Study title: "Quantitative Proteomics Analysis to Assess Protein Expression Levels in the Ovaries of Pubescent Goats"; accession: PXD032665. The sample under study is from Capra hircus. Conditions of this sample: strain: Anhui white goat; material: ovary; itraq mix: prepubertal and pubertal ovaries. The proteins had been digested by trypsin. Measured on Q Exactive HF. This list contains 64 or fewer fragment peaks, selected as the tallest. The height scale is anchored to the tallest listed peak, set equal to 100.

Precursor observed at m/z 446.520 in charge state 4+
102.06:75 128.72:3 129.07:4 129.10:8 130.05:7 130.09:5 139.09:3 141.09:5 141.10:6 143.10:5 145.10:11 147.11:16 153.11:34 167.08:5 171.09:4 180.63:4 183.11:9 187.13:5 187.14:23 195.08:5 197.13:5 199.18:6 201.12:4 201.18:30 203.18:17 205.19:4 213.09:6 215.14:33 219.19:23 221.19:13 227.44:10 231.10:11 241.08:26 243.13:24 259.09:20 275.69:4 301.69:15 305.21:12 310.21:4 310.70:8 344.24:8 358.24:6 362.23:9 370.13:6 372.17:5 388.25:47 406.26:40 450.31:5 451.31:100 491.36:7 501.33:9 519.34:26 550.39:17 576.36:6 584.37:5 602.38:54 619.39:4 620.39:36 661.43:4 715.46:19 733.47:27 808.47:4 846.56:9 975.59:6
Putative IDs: {"[iTRAQ8plex]-TITILEEEVK[iTRAQ8plex]": 0.99}
Chemical formula: C66[13C]14H139N17[15N]2O25
Calculated mass: 1782.0600 Da
Bonds covered: 8 of 9
Precursor neutral mass: 1782.051 Da
Order not fixed by the main ion series: none
Annotated peaks:
451.31	y1
102.06	immonium E
602.38	b3-H2O
406.26	b1
620.39	b3
733.47	b4
519.34	b2
715.46	b4-H2O
550.39	y2
305.21	cleaved tag
501.33	b2-H2O
846.56	b5
491.36	a2
975.59	b6
372.17	int LEE
661.43	y3-H2O
808.47	y4
275.69	y2++